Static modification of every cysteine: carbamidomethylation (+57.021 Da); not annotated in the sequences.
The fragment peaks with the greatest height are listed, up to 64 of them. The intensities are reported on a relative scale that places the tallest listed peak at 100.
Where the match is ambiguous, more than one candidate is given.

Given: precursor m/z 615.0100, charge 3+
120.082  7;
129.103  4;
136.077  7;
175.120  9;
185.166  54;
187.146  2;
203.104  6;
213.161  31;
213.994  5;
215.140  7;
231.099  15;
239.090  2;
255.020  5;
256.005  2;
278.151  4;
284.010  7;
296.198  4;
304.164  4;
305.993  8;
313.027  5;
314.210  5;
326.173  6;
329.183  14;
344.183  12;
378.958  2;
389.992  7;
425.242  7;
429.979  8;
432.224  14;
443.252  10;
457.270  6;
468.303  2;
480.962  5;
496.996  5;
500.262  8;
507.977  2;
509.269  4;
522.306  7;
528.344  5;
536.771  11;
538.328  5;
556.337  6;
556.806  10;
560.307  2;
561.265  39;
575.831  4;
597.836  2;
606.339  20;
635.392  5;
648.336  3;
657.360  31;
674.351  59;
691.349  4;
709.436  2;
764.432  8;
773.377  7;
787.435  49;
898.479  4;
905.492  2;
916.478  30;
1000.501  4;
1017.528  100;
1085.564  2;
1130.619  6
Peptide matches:
* Q[Deamidated]ASVVKVLTELLEQER | 85%
Theoretical neutral mass: 1842.0098 Da
Matched intensity: 70%
Backbone bonds with an ion: 9 of 15
Source protein: Treacle protein (TCOF1, Q13428)
Residues: 1312-1327
Precursor neutral mass: 1842.008 Da
Residues the ladder does not order: Q1-V7
Annotated peaks:
1017.528: y8
674.351: y5
185.166: internal-VL-CO
787.435: y6
561.265: y4
213.161: internal-VL
916.478: y7
606.339: y10-H2O 2+
231.099: internal-TE
432.224: y3
344.183: internal-LTE
443.252: internal-VLTE
556.806: y9-H2O 2+
175.120: y1
500.262: y8-H2O 2+
215.140: internal-LT
203.104: internal-TE-CO
1130.619: y9
326.173: internal-LTE-H2O
457.270: internal-LTEL
314.210: internal-VLT
509.269: y8 2+
296.198: internal-VLT-H2O
304.164: y2
1000.501: y8-NH3
187.146: internal-LT-CO

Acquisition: Sample origin: Homo sapiens. How were the ions fragmented? By HCD.